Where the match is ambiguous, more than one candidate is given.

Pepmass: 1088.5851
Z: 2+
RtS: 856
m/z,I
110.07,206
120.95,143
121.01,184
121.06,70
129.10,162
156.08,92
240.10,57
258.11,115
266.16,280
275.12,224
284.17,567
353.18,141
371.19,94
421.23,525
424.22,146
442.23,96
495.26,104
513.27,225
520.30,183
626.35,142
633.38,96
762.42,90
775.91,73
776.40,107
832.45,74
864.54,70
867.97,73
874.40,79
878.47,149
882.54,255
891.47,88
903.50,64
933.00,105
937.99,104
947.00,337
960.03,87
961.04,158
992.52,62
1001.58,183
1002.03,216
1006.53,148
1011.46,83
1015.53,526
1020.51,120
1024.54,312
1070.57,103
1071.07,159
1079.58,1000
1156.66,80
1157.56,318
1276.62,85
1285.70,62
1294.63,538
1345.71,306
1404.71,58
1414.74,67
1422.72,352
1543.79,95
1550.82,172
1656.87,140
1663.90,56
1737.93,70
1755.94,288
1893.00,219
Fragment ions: p-H2O(2+) 1079.58; y2 284.17; y10 1294.63; b17(2+) 1015.53; y3 421.23; y11 1422.72; b16(2+) 947.00; y9 1157.56; b15 1755.94; y2-H2O 266.16; b8 882.54; b5 513.27; internal HH 275.12; b16 1893.00; imm. H 110.07; b9-H2O 1001.58; y4 520.30; y12 1550.82; y1-H2O 129.10; b15(2+) 878.47; b17-H2O(2+) 1006.53; b4-H2O 424.22; b6 626.35; b3-H2O 353.18; b14 1656.87; y8 1020.51; b2 258.11; b16-H2O(2+) 937.99; b5-H2O 495.26; b4 442.23; y5 633.38; b13 1543.79; b3 371.19; y6 762.42; y7 891.47; y16(2+) 960.03; y10-H2O 1276.62; b10 1156.66; y13(2+) 832.45; y14(2+) 867.97; y12(2+) 775.91; b8-H2O 864.54; b15-H2O 1737.93; b12 1414.74; b11 1285.70; y11-H2O 1404.71; b2-H2O 240.10; y13 1663.90
Top hit: EQLAALKKHHEEEIVHHK
Reliability: almost certain
Other contenders: -
PTMs: none; Measured neutral mass: 2175.156 Da

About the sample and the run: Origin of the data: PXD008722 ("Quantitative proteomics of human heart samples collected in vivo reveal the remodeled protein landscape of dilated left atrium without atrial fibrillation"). The sample is from Homo sapiens. Recorded for this sample: material: right atrium biopsy; clinical group: mitral valve regurgitation; fraction: 1. The peptides come from proteins digested with trypsin. Acquired on Q Exactive with HCD.